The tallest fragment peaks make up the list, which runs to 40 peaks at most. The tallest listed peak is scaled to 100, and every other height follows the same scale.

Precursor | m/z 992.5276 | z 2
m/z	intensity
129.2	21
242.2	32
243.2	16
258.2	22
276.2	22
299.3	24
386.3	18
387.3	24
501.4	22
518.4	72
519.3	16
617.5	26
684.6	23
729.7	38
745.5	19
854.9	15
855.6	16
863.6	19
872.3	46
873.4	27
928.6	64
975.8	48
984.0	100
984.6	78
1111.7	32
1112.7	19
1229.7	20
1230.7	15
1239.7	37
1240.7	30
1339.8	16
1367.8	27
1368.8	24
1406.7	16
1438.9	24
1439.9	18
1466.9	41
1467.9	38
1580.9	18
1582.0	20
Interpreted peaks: 129.2 -> y1-18, 242.2 -> b2, 258.2 -> y2-18, 276.2 -> y2, 299.3 -> b3, 386.3 -> y3-18, 387.3 -> y3-17, 501.4 -> y4-17, 518.4 -> y4, 519.3 -> y4+i, 617.5 -> y5, 684.6 -> b12(2+), 729.7 -> y12(2+), 745.5 -> y6, 872.3 -> y15(2+), 984.0 -> precursor-18(2+), 1111.7 -> b10, 1112.7 -> b10+i, 1229.7 -> y10, 1230.7 -> y10+i, 1239.7 -> b11, 1240.7 -> b11+i, 1339.8 -> a12, 1367.8 -> b12, 1368.8 -> b12+i, 1438.9 -> a13, 1466.9 -> b13, 1467.9 -> b13+i, 1580.9 -> b14, 1582.0 -> b14+i
Best match: LQGIDLDRTVQQVNQEK (almost certain)
Calculated monoisotopic mass: 1983.0385 Da | Matched intensity: 74% | Cleavages seen: 10 of 16 | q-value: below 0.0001 | Species: Homo sapiens | Residues the ladder does not order: L1-Q2, I4-D5, L6-D7, R8-V10, E16-K17

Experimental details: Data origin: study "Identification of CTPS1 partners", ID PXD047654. Sample from Homo sapiens. Recorded for this sample: strain: HEK293T; material: cells; extract: GFP-Trap immunoprecipitate, on-bead tryptic digest. Enzymatic digestion was performed using trypsin. Recorded with HCD fragmentation (instrument: Orbitrap Fusion). Low-resolution MS/MS; allow 0.5 m/z on fragment masses.